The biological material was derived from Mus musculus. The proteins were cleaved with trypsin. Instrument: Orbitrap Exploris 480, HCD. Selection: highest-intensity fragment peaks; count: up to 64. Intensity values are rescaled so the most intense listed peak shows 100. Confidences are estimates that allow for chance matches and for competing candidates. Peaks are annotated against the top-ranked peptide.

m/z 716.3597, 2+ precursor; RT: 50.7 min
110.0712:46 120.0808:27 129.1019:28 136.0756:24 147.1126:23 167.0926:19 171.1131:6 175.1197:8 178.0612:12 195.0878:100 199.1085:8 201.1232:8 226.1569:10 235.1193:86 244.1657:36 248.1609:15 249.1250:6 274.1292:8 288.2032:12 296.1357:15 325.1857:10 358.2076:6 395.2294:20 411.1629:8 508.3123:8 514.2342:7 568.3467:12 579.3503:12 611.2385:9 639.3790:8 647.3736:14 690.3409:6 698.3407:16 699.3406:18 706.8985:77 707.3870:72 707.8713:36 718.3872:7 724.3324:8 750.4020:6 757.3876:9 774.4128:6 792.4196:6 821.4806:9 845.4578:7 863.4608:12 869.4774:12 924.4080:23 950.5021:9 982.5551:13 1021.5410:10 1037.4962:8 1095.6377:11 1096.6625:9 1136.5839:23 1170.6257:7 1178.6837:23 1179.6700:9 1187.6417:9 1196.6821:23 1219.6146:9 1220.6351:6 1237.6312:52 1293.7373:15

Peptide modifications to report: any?
None to report.

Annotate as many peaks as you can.
mz,ion
147.1126,y1
248.1609,y2
395.2294,y3
508.3123,y4
579.3503,y5
821.4806,y7
1136.5839,y10
1237.6312,y11
195.0878,b2
296.1357,b3
411.1629,b4
611.2385,b6
724.3324,b7
924.4080,b9
1037.4962,b10
129.1019,y1-H2O
1219.6146,y11-H2O
167.0926,a2
110.0712,imm. H
120.0808,imm. F

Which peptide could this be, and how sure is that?
GHTDAEIEAIFTK - confident

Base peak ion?
The peak at m/z 195.0878 is the ion b2, which here means the first 2 residues (GH), charge 1+.

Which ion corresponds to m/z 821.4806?
Peak at m/z 821.4806, assigned y7: the last 7 residues (IEAIFTK), charge 1+.

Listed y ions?
y1, y2, y3, y4, y5, y7, y10 and y11.